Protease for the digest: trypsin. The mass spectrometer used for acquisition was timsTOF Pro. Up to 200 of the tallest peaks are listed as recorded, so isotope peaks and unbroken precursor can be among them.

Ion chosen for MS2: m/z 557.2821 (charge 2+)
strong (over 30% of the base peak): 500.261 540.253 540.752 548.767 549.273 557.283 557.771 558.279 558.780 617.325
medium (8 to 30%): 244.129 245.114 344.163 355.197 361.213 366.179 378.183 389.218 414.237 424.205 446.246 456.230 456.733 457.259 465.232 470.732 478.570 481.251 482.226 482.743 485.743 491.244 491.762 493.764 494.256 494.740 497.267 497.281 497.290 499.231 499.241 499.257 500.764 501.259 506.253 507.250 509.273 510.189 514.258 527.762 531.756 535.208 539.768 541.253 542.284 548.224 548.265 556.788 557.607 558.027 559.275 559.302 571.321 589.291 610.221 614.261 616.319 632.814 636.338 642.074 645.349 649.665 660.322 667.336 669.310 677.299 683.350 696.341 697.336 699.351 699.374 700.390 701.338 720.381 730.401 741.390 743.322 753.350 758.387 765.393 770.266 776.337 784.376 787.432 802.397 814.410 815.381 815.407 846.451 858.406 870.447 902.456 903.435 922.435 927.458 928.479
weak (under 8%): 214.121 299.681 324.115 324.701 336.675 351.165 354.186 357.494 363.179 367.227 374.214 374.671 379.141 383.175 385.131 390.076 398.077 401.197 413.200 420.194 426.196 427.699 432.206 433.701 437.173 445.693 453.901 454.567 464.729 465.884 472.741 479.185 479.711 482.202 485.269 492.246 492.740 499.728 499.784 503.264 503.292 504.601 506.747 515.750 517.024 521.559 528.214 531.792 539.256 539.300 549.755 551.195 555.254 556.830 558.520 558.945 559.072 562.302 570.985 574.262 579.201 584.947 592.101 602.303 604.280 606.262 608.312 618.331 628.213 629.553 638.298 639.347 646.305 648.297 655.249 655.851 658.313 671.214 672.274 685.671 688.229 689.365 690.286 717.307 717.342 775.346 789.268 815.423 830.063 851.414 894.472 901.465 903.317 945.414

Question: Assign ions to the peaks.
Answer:
mz,ion
361.213,y(3) +VDK
617.325,y(6) +NAA
730.401,y(7) +L
787.432,y(8) +G
902.456,y(9) +D
500.261,y(10)^2 +P
753.350,b(8)
244.129,y(2)-H2O
245.114,y(2)-NH3
414.237,y(4)-H2O
485.269,y(5)-H2O
491.244,y(10)-H2O^2
548.265,precursor-H2O^2
548.767,precursor-NH3^2
557.283,precursor^2
500.764,y(10)^2+i
549.273,precursor-NH3^2+i
618.331,y(6)+i

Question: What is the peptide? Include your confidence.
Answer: {"NPDGLNAAVDK": "99%"}

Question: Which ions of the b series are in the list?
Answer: b8.

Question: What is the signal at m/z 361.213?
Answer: The annotation at m/z 361.213 is y(3), which stands for the last 3 residues (VDK), charge 1+.